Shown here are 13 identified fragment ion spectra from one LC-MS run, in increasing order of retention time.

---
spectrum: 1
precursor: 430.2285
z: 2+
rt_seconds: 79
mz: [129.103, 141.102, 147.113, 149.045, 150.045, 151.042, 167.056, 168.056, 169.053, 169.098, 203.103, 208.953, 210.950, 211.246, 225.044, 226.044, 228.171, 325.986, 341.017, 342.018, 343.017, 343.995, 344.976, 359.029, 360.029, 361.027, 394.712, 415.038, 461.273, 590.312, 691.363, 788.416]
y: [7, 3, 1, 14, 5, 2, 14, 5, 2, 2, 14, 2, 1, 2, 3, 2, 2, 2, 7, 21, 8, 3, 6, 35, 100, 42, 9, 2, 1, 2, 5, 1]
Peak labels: 147.11 y1; 461.27 y4; 590.31 y5; 691.36 y6; 788.42 y7; 394.71 y7(2+); 169.10 b2; 129.10 y1-18; 141.10 a2
Call: APTEEGKK - highly likely, 90%
Matched intensity: 10%
Bond coverage: 5 of 7

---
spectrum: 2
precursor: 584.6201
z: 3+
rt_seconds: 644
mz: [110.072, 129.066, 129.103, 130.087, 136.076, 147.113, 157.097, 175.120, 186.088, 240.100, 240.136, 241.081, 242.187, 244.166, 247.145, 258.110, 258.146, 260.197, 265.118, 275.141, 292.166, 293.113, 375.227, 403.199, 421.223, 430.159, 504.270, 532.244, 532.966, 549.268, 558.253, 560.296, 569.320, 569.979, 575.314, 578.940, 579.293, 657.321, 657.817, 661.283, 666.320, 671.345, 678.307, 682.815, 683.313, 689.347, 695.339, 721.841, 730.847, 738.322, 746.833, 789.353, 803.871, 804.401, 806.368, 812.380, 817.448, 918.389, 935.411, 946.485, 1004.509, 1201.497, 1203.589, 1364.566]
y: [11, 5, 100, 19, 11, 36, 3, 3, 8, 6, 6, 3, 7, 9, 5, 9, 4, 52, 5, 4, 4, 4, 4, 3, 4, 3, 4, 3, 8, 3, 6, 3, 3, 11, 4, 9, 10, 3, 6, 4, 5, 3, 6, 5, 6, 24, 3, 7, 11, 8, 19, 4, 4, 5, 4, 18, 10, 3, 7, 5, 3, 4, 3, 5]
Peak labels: 147.11 y1; 260.20 y2; 375.23 y3; 504.27 y4; 689.35 y6; 817.45 y7; 946.49 y8; 1203.59 y10; 666.32 y11(2+); 730.85 y12(2+); 812.38 y13(2+); 292.17 b2; 549.27 b4; 275.14 b4(2+); 678.31 b5; 806.37 b6; 935.41 b7; 746.83 b12(2+); 129.10 y1-18; 130.09 y1-17; 242.19 y2-18; 657.32 y11-18(2+); 657.82 y11-17(2+); 721.84 y12-18(2+); 803.87 y13-17(2+); 403.20 b3-18; 532.24 b4-17; 661.28 b5-17; 918.39 b7-17; 738.32 b12-17(2+); 578.94 p-17(3+); 186.09 internal GQ; 240.10 internal EQ-18; 240.14 internal EK-18; 258.11 internal EQ; 258.15 internal EK; 265.12 internal YE-28; 293.11 internal YE; 430.16 internal GQED; 136.08 imm(Y)
Call: KYEQEQEKGQEDLK - almost certain, 99%
Matched intensity: 78%
Bond coverage: 12 of 13

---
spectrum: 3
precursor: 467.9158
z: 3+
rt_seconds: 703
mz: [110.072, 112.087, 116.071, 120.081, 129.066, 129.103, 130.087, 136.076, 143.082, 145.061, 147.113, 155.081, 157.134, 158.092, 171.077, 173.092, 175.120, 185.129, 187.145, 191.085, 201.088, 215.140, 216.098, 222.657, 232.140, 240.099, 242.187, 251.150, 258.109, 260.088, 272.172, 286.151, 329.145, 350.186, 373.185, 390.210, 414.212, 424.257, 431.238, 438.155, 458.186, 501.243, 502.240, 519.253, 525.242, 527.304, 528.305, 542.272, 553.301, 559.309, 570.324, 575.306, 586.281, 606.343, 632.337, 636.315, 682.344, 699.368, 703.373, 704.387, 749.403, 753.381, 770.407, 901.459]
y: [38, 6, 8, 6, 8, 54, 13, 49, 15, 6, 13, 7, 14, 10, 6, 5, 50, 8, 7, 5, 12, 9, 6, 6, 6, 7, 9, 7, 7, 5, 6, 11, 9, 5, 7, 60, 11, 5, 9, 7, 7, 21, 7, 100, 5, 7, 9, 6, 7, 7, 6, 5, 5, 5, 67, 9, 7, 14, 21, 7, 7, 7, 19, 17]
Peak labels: 175.12 y1; 390.21 y3; 519.25 y4; 632.34 y5; 703.37 y6; 242.19 b2; 570.32 b5; 699.37 b6; 350.19 b6(2+); 770.41 b7; 158.09 y1-17; 286.15 y2-17; 373.19 y3-17; 501.24 y4-18; 636.32 y11-17(2+); 424.26 b4-18; 553.30 b5-17; 682.34 b6-17; 753.38 b7-17; 157.13 internal AL-28; 173.09 internal AE-28; 185.13 internal AL; 201.09 internal AE; 216.10 internal SQ; 240.10 internal EQ-18; 258.11 internal EQ; 329.15 internal AEQ; 458.19 internal AEQE; 112.09 imm(R-17)
Call: LKAEQEALESQR - highly likely, 95%
Matched intensity: 57%
Bond coverage: 7 of 11

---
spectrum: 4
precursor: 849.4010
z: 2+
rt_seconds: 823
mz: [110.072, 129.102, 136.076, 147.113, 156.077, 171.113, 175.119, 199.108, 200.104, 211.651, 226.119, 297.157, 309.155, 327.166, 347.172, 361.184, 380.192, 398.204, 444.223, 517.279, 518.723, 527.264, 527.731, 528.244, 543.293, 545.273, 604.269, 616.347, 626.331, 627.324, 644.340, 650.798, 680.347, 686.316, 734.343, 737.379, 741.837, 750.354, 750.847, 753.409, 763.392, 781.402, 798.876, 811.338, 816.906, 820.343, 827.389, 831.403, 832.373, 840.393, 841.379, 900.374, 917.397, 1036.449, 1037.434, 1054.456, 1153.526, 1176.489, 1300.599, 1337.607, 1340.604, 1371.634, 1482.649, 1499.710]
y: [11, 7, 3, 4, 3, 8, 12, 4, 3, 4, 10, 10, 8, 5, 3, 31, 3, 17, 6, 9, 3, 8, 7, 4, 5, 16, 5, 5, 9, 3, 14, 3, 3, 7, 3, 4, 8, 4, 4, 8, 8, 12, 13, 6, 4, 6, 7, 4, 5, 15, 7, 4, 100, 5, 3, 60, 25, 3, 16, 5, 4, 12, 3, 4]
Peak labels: 175.12 y1; 361.18 y3; 604.27 y5; 820.34 y7; 917.40 y8; 1054.46 y9; 527.73 y9(2+); 1153.53 y10; 1300.60 y11; 650.80 y11(2+); 1371.63 y12; 686.32 y12(2+); 750.35 y13(2+); 798.88 y14(2+); 199.11 b2; 327.17 b3; 398.20 b4; 545.27 b5; 644.34 b6; 781.40 b7; 1337.61 b12; 900.37 y8-17; 1036.45 y9-18; 1037.43 y9-17; 518.72 y9-18(2+); 741.84 y13-17(2+); 309.16 b3-18; 380.19 b4-18; 527.26 b5-18; 528.24 b5-17; 626.33 b6-18; 763.39 b7-18; 171.11 a2; 517.28 a5; 616.35 a6; 753.41 a7; 840.39 p-18(2+); 200.10 internal QA; 226.12 internal PQ; 297.16 internal PQA; 347.17 internal QAF; 444.22 internal PQAF; 543.29 internal PQAFV; 110.07 imm(H)
Call: TPQAFVHPSEQDGER - almost certain, 99%
Matched intensity: 87%
Bond coverage: 11 of 14

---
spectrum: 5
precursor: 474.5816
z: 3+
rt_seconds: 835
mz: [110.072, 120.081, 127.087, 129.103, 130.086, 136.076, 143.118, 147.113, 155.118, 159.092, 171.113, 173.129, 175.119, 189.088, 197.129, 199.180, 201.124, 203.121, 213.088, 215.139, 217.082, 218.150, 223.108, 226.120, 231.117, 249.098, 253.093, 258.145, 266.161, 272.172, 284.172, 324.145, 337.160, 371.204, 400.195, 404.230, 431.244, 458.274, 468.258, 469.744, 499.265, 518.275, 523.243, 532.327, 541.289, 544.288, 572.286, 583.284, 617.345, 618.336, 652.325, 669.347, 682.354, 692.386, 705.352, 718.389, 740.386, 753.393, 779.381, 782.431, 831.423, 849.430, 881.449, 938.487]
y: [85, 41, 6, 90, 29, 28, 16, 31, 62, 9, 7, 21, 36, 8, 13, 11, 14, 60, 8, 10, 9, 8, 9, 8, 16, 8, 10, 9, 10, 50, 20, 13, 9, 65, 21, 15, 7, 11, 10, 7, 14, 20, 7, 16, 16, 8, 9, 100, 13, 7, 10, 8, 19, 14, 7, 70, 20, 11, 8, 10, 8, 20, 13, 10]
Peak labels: 147.11 y1; 218.15 y2; 404.23 y3; 541.29 y4; 669.35 y5; 740.39 y6; 371.20 b3; 468.26 b4; 583.28 b5; 682.35 b6; 753.39 b7; 881.45 b8; 129.10 y1-18; 130.09 y1-17; 201.12 y2-17; 652.33 y5-17; 120.08 b2-17(2+); 226.12 b4-17(2+); 337.16 internal AQH; 523.24 internal AQHW; 110.07 imm(H); 159.09 imm(W)
Call: RVDPDVAQHWAK - almost certain, 99%
Matched intensity: 46%
Bond coverage: 9 of 11
Probably co-isolated: VMTVSFHK (2+, m/z 474.75): 231.12 b2; 284.17 y2; 431.24 y3; 518.28 y4; 617.35 y5; 718.39 y6; 849.43 y7

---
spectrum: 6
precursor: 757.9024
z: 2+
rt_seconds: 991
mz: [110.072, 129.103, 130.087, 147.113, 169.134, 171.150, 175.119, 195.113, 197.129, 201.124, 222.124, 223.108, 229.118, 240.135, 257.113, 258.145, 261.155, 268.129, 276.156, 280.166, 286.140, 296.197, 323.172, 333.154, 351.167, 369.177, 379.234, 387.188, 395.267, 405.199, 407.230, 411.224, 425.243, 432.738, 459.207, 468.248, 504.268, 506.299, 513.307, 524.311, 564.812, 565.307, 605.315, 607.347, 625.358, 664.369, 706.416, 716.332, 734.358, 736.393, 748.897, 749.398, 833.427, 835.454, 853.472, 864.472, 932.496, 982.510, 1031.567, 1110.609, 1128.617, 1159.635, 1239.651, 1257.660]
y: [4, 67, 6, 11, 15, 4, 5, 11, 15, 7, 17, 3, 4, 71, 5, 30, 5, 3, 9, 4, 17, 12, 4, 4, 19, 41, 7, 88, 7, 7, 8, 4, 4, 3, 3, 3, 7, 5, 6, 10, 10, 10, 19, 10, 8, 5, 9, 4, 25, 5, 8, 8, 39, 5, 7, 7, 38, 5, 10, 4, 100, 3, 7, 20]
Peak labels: 147.11 y1; 276.16 y2; 405.20 y3; 504.27 y4; 605.32 y5; 734.36 y6; 833.43 y7; 932.50 y8; 1031.57 y9; 1128.62 y10; 564.81 y10(2+); 1257.66 y11; 258.15 b2; 387.19 b3; 1110.61 b10; 1239.65 b11; 129.10 y1-18; 130.09 y1-17; 240.14 b2-18; 369.18 b3-18; 664.37 b6-18; 748.90 p-18(2+); 169.13 internal PV-28; 197.13 internal PV; 201.12 internal TV; 229.12 internal VE; 296.20 internal PVV; 395.27 internal PVVV; 425.24 internal EPVV; 459.21 internal ETVE; 524.31 internal PVVVE; 625.36 internal PVVVET; 749.40 p-18(2+) M+1
Call: EKEPVVVETVEEK - almost certain, 99%
Matched intensity: 77%
Bond coverage: 11 of 12

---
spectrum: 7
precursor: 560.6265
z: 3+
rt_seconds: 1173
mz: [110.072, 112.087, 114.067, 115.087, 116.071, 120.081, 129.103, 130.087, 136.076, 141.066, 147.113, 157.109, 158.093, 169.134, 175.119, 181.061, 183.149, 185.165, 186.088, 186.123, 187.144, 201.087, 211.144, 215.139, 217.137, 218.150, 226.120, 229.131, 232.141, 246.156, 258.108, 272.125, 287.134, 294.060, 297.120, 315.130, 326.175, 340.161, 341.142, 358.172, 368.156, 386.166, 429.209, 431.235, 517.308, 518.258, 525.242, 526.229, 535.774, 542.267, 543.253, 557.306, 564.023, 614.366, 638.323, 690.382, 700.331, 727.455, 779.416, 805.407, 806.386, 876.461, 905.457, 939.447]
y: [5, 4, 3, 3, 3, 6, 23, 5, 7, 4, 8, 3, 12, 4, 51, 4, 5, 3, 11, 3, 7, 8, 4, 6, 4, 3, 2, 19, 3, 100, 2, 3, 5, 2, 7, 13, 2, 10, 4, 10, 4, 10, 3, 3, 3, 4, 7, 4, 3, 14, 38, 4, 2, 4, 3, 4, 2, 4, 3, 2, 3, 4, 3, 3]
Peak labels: 147.11 y1; 218.15 y2; 690.38 y6; 876.46 b7; 129.10 y1-18; 130.09 y1-17; 211.14 b2-17; 120.08 imm(F)
Call: VKEDKFENPDLFAK - highly likely, 90%
Matched intensity: 11%
Bond coverage: 4 of 13

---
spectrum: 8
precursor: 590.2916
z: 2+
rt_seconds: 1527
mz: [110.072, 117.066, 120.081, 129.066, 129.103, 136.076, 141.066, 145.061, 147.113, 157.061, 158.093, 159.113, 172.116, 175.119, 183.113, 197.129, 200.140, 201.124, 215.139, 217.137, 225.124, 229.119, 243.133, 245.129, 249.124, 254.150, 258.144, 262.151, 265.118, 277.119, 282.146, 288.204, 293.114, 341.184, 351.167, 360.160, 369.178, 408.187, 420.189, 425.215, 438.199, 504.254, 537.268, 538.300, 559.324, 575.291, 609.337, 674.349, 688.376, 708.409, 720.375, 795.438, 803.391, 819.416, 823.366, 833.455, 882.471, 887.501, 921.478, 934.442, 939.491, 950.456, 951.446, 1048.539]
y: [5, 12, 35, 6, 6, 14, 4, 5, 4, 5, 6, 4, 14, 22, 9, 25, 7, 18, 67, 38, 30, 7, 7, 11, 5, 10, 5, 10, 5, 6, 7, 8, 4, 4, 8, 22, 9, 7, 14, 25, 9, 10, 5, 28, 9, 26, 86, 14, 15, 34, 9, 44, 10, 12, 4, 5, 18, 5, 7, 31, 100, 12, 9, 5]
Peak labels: 175.12 y1; 504.25 y5; 575.29 y6; 688.38 y7; 819.42 y8; 934.44 y9; 245.13 b2; 360.16 b3; 158.09 y1-17; 217.14 a2
Call: MIDMLAANSGR via the M+1 peak - highly likely, 90%
Matched intensity: 19%
Bond coverage: 6 of 10

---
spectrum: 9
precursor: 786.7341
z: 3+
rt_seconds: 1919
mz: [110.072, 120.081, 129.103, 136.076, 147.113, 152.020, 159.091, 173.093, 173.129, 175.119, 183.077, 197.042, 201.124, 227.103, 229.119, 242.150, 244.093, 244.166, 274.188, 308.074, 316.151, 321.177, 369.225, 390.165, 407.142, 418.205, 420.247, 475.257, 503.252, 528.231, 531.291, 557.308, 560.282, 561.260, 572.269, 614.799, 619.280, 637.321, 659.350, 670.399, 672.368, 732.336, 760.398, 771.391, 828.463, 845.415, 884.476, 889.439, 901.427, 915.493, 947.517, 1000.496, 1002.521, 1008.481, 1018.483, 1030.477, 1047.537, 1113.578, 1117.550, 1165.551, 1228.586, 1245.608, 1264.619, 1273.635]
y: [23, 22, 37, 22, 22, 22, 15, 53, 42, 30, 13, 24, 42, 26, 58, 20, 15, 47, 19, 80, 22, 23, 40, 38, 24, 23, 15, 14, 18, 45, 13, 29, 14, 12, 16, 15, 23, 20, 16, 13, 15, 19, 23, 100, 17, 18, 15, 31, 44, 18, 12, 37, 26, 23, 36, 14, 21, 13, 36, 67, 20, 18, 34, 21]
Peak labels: 147.11 y1; 321.18 y3; 420.25 y4; 557.31 y5; 828.46 y8; 915.49 y9; 1002.52 y10; 1117.55 y11; 1245.61 y12; 201.12 b2; 316.15 b3; 901.43 b8; 1000.50 b9; 1113.58 b10; 129.10 y1-18; 1228.59 y12-17; 614.80 y12-17(2+); 173.13 a2; 110.07 imm(H)
Call: SLDLKDNDVIQDSSSALHVSSK - almost certain, 99%
Matched intensity: 29%
Bond coverage: 13 of 21
Probably co-isolated: VEAPEYIPISDDPK (2+, m/z 786.90): 229.12 b2; 244.17 y2; 771.39 y7; 884.48 y8; 1047.54 y9; 1273.64 y11

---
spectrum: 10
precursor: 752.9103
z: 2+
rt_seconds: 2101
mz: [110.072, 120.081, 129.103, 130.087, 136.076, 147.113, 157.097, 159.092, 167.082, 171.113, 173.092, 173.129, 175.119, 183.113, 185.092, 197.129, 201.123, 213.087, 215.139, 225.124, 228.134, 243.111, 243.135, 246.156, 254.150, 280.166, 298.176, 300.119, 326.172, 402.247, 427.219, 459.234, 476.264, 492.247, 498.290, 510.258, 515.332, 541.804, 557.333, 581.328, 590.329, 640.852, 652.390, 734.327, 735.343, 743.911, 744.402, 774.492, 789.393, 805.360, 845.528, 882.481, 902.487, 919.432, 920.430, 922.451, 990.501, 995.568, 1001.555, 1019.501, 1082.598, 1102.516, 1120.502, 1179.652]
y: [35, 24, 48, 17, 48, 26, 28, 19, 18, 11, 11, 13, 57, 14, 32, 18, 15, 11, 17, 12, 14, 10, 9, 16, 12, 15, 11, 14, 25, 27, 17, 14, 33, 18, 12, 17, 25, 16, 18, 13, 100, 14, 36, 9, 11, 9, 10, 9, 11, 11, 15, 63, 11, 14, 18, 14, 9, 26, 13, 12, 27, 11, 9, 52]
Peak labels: 175.12 y1; 402.25 y3; 515.33 y4; 652.39 y5; 882.48 y7; 995.57 y8; 498.29 y8(2+); 1082.60 y9; 541.80 y9(2+); 1179.65 y10; 590.33 y10(2+); 640.85 y11(2+); 225.12 b2; 326.17 b3; 510.26 b5; 990.50 b9; 581.33 y10-18(2+); 492.25 b5-18; 197.13 a2; 298.18 a3; 743.91 p-18(2+); 744.40 p-17(2+); 157.10 internal PS-28; 167.08 internal PS-18; 173.13 internal SL-28; 183.11 internal SL-18; 185.09 internal PS; 201.12 internal SL; 215.14 internal IT; 228.13 internal VQ; 243.14 internal LE; 427.22 internal PSLE; 110.07 imm(H)
Call: [-17.0265]-QITPSLETHLVQR - almost certain, 99%
Matched intensity: 61%
Bond coverage: 9 of 12

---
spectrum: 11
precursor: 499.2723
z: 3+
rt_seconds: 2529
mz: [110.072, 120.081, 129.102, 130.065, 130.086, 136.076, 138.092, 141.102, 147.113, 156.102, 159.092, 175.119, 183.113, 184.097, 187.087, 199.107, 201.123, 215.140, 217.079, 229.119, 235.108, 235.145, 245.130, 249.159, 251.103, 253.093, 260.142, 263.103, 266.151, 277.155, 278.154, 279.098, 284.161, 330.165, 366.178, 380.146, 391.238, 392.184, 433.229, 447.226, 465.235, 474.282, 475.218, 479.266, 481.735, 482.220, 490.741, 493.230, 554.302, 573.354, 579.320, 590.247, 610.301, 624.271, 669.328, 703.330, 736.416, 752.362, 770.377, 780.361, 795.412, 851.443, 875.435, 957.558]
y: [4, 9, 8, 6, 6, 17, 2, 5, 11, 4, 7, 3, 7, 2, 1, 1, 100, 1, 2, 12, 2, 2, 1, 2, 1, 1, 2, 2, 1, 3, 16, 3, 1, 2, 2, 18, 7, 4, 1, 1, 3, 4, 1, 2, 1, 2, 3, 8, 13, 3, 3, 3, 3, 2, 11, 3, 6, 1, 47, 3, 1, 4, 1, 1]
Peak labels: 147.11 y1; 579.32 y5; 253.09 b2; 366.18 b3; 479.27 b4; 610.30 b5; 129.10 y1-18; 130.09 y1-17; 159.09 y3-18(2+); 465.24 y4-17; 110.07 imm(H); 120.08 imm(F)
Call: HDIIMPPLPFTSK - highly likely, 90%
Matched intensity: 14%
Bond coverage: 6 of 12

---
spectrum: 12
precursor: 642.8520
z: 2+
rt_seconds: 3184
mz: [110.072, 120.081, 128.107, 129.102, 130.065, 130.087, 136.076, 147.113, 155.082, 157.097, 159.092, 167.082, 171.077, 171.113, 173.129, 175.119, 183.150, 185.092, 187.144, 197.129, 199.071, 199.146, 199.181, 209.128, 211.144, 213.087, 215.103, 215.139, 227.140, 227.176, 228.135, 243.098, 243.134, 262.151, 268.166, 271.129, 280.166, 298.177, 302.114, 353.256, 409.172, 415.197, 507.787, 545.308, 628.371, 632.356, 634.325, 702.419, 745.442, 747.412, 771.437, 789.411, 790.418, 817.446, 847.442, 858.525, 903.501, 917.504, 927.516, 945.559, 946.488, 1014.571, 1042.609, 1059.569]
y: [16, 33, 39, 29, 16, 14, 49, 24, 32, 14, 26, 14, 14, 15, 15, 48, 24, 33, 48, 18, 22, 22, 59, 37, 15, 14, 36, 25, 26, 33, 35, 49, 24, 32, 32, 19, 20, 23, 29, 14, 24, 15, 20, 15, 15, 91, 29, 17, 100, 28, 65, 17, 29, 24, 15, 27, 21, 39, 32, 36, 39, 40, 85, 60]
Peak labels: 175.12 y1; 771.44 y7; 302.11 b2; 415.20 b3; 634.33 p-17(2+); 159.09 imm(W)
Call: WDLVPLSELGR - highly likely, 90%
Matched intensity: 11%
Bond coverage: 4 of 10

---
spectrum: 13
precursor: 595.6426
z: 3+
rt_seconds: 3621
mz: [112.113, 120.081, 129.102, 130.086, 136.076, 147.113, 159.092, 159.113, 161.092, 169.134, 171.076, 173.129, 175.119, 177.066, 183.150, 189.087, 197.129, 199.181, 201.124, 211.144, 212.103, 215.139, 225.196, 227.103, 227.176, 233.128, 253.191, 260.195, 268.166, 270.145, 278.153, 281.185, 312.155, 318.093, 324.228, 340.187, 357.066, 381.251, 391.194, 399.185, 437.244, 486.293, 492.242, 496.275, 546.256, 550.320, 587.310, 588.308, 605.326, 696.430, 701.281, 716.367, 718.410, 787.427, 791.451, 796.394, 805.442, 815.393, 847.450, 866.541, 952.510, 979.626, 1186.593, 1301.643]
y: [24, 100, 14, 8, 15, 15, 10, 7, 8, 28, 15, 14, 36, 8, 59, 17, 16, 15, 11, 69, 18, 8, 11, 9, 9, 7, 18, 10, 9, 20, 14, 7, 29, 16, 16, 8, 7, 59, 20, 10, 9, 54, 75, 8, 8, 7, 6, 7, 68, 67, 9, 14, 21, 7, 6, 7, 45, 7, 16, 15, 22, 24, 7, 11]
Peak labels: 175.12 y1; 391.19 y3; 492.24 y4; 605.33 y5; 718.41 y6; 805.44 y7; 952.51 y8; 1301.64 y11; 189.09 b2; 587.31 y5-18; 787.43 y7-18; 171.08 b2-18; 270.15 b3-18; 815.39 b8-18; 161.09 a2; 312.16 internal PVD; 399.19 internal PVDS; 546.26 internal PVDSF; 120.08 imm(F)
Call: TSVPVDSFFSLLTSER - almost certain, 99%
Matched intensity: 40%
Bond coverage: 9 of 15

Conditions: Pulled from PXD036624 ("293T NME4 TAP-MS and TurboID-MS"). Species of origin: Homo sapiens. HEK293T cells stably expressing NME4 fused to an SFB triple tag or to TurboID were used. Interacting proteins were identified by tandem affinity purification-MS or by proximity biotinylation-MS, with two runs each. Sample details: strain: HEK293T; material: cells; treatment: bait: NME4. The proteins were cleaved with trypsin. Fragmentation by HCD; spectra measured on Q Exactive HF.